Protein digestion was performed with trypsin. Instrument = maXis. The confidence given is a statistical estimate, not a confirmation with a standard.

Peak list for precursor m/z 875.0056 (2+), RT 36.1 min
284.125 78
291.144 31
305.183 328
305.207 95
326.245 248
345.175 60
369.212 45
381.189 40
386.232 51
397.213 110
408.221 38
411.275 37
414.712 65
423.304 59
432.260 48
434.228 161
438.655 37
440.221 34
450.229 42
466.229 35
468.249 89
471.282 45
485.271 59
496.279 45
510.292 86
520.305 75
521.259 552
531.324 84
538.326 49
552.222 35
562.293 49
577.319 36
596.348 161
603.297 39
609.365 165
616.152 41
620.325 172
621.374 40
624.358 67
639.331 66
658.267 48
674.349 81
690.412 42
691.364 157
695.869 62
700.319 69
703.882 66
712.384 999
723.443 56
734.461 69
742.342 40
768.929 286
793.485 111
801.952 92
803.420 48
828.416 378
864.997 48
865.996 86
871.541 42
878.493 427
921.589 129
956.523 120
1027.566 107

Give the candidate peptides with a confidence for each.
1. LVLPGELAKHAVSEGTK, 99%

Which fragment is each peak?
284.13 [internal PGE], 305.18 [y3], 326.25 [b3], 397.21 [internal LPGE], 414.71 [y8++], 423.30 [b4], 434.23 [y4], 468.25 [internal PGELA], 521.26 [y5], 596.35 [internal PGELAK], 603.30 [y6-NH3], 609.37 [b6], 620.33 [y6], 691.36 [y7], 712.38 [y14++], 768.93 [y15++], 793.49 [b8], 801.95 [b16++], 828.42 [y8], 866.00 [parent-H2O++], 921.59 [b9], 956.52 [y9], 1027.57 [y10]

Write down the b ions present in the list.
b3, b4, b6, b8, b9 and b16.

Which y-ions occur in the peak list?
y3, y4, y5, y6, y7, y8, y9, y10, y14 and y15.

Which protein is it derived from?
Histone H2B (F2DP48), residues 304 to 320; it is shared, with other genes numbering 31.

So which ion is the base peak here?
The ion at m/z 712.384 is y14++, corresponding to the last 14 residues (PGELAKHAVSEGTK), charge 2+.